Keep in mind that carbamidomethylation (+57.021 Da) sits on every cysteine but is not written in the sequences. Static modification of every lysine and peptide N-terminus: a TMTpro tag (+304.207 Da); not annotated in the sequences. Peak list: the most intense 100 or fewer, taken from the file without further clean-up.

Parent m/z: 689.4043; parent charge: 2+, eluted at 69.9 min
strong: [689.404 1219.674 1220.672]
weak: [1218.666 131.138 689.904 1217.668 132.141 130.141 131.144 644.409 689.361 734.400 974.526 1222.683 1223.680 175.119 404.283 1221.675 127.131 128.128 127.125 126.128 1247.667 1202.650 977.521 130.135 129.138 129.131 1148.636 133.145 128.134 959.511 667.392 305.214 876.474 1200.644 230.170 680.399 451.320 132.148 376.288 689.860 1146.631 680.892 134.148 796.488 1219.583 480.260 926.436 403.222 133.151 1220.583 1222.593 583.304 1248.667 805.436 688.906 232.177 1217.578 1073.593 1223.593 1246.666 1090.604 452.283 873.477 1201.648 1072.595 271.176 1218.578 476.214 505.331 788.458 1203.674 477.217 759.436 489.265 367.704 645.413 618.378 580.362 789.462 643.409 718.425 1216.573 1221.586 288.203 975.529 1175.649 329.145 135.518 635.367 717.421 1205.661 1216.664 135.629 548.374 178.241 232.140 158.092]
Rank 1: VTNDAATILR (99%)
PTMs: only the fixed ones
Theoretical neutral mass: 1376.7948 Da
Precursor error: -0.6 ppm
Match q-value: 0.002
Measured neutral mass: 1376.794 Da
Stretches of unproven order: none
Fragment ions: precursor^2 at 689.404; reporter at 131.138; precursor^2 M+1 at 689.904; reporter at 132.141; reporter at 130.141; reporter at 131.144; y6 at 644.409; b4 at 734.400; y9 at 974.526; y1 at 175.119; b1 at 404.283; reporter at 127.131; reporter at 128.128; reporter at 127.125; reporter at 126.128; b7 at 977.521; reporter at 130.135; reporter at 129.138; reporter at 129.131; reporter at 133.145; reporter at 128.134; b7-H2O at 959.511; whole tag at 305.214; b6 at 876.474; precursor-H2O^2 at 680.399; reporter at 132.148; a1 at 376.288; precursor-NH3^2 at 680.892; reporter at 134.148; reporter at 133.151; b5 at 805.436; b8-H2O M+1 at 1073.593; b8 at 1090.604; y8 at 873.477; b8-H2O at 1072.595; y2-NH3 at 271.176; b2 at 505.331; y7 at 759.436; y6 M+1 at 645.413; y2 at 288.203; y9 M+1 at 975.529; y1-NH3 at 158.092

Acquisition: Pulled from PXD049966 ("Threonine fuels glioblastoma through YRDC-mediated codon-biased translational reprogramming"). The sample was prepared from Homo sapiens. The sample: strain: GSC456; material: glioblastoma stem cells; health: glioblastoma; fraction: 04. Proteolytic enzyme: trypsin. Peptides were fragmented with HCD and the spectra were recorded on Orbitrap Fusion Lumos.